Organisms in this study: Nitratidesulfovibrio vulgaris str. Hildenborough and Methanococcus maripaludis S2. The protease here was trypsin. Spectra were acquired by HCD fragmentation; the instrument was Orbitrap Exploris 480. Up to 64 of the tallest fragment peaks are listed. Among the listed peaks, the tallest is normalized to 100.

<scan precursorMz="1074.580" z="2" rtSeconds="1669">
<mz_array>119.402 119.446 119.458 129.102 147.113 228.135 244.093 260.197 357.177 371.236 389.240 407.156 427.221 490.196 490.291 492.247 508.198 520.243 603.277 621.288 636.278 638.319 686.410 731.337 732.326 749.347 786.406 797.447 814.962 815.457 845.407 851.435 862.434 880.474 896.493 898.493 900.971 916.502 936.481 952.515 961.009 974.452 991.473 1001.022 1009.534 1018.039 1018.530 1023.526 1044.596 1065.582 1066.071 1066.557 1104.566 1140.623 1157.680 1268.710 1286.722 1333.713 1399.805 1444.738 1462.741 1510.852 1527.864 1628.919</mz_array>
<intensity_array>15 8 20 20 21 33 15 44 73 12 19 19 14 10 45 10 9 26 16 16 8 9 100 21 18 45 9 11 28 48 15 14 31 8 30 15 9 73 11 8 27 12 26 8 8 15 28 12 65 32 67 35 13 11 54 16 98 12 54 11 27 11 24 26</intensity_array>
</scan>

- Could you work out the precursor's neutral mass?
  The m/z less the proton mass (1.00728), all multiplied by 2, is 2147.145 Da.

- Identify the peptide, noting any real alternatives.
  - INEYTQIELKTEPVTELK (very high)

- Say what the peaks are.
  y6	686.410
y11	1286.722
b3	357.177
y8	916.502
precursor-NH3(2+)	1066.071
y9	1044.596
y12	1399.805
y10	1157.680
y7	815.457
b6	749.347
y4	490.291
y2	260.197
b2	228.135
precursor-H2O(2+)	1065.582
b7	862.434
y15(2+)	896.493
y14(2+)	814.962
b12	1462.741
y16(2+)	961.009
y14	1628.919
b8	991.473
b4	520.243
y13	1527.864
b6-H2O	731.337
y1	147.113
y1-H2O	129.102
int(NEY)	407.156
y3	389.240
b6-NH3	732.326
b5-H2O	603.277
y11-H2O	1268.710
b5	621.288
y8-H2O	898.493
y17(2+)	1018.039
b7-NH3	845.407
int(NE)	244.093
int(TEPV)	427.221
b9	1104.566
b11	1333.713
b8-NH3	974.452
b12-H2O	1444.738
y7-H2O	797.447
y13-NH3	1510.852
a4	492.247
y17-NH3(2+)	1009.534

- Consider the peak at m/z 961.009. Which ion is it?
  It is y16(2+) at m/z 961.009: the last 16 residues (EYTQIELKTEPVTELK), charge 2+.

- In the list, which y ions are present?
  y1, y2, y3, y4, y6, y7, y8, y9, y10, y11, y12, y13, y14, y15, y16 and y17.